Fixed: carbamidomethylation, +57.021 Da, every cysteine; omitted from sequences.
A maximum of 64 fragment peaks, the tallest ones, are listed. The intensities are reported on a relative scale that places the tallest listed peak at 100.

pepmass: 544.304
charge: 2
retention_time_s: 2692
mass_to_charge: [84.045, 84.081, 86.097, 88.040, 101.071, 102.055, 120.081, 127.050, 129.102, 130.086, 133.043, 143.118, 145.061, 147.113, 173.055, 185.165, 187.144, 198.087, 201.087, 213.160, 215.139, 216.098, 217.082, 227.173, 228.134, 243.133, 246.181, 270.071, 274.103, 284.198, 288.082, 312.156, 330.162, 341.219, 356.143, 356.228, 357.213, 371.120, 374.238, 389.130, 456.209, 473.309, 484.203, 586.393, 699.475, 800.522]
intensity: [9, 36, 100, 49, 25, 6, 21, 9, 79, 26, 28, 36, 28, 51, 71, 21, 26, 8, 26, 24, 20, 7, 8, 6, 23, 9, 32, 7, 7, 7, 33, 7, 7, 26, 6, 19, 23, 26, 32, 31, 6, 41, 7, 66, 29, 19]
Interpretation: DGDTLLVQVK [99%]
Chemical formula: C47H82N12O17; From protein: Outer membrane protein assembly factor BamA (bamA, P0A942); Residues: 80-89; Stretches of unproven order: D1-G2
Peak annotations: 147.113 (y1), 246.181 (y2), 374.238 (y3), 473.309 (y4), 586.393 (y5), 699.475 (y6), 800.522 (y7), 173.055 (b2), 288.082 (b3), 389.130 (b4), 129.102 (y1-H2O), 130.086 (y1-NH3), 356.228 (y3-H2O), 357.213 (y3-NH3), 270.071 (b3-H2O), 371.120 (b4-H2O), 484.203 (b5-H2O), 88.040 (a1), 145.061 (a2), 185.165 (int. LV-CO), 187.144 (int. TL-CO), 213.160 (int. LV), 215.139 (int. TL), 217.082 (int. DT), 227.173 (int. LL), 228.134 (int. VQ), 274.103 (int. GDT), 341.219 (int. LVQ), 84.045 (Q-NH3 immonium), 84.081 (K-NH3 immonium), 86.097 (L/I immonium), 101.071 (Q immonium)

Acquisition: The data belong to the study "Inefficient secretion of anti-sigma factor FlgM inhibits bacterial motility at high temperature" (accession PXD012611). This sample is of Escherichia coli origin. The digestion used trypsin. Instrument: Q Exactive.